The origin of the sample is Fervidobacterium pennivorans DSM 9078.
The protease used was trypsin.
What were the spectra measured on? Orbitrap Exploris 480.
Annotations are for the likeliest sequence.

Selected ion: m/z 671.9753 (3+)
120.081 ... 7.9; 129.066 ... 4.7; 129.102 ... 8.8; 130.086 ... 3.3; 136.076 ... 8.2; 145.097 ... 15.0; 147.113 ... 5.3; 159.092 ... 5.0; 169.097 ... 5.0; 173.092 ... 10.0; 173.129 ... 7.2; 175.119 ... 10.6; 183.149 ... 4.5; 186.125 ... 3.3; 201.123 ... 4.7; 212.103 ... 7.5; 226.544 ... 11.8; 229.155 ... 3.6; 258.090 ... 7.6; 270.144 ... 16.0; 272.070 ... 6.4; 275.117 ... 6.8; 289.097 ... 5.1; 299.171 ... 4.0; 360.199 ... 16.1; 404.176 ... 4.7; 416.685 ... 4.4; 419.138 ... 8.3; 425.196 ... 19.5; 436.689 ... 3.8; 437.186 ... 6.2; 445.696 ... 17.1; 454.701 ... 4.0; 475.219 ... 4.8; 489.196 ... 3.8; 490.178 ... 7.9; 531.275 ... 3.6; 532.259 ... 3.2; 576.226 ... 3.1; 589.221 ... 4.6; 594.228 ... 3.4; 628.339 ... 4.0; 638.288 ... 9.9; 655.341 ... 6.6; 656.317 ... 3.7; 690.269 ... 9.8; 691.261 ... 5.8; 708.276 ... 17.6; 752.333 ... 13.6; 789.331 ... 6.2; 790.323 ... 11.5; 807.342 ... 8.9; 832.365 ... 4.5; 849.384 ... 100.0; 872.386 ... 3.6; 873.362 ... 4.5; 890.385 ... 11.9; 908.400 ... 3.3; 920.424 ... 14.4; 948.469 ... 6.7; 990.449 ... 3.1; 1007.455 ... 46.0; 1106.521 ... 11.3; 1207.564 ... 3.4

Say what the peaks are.
120.081 -> immonium F; 136.076 -> immonium Y; 169.097 -> AP internal; 173.129 -> VT-CO internal; 175.119 -> y1+; 201.123 -> VT internal; 212.103 -> PN internal; 272.070 -> b2-NH3+; 289.097 -> b2+; 360.199 -> y3+; 416.685 -> y7-NH3++; 419.138 -> b3-NH3+; 425.196 -> y7++; 475.219 -> y4+; 489.196 -> b4-H2O+; 490.178 -> b4-NH3+; 576.226 -> b5-H2O+; 594.228 -> b5+; 638.288 -> y5+; 690.269 -> b6-H2O+; 708.276 -> b6+; 752.333 -> y6+; 789.331 -> b7-H2O+; 790.323 -> b7-NH3+; 807.342 -> b7+; 832.365 -> y7-NH3+; 849.384 -> y7+; 890.385 -> b8-H2O+; 908.400 -> b8+; 920.424 -> y8+; 1007.455 -> b9+; 1106.521 -> y10+; 1207.564 -> y11+

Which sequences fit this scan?
QC(+57.02)FASNVTVSAPNYDNAR
How sure: 99%
Not ruled out: none

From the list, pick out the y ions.
y1, y3, y4, y5, y6, y7, y8, y10 and y11.

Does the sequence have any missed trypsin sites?
No, none.

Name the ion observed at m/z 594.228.
That peak, m/z 594.228, is b5+: the first 5 residues (QCFAS), charge 1+.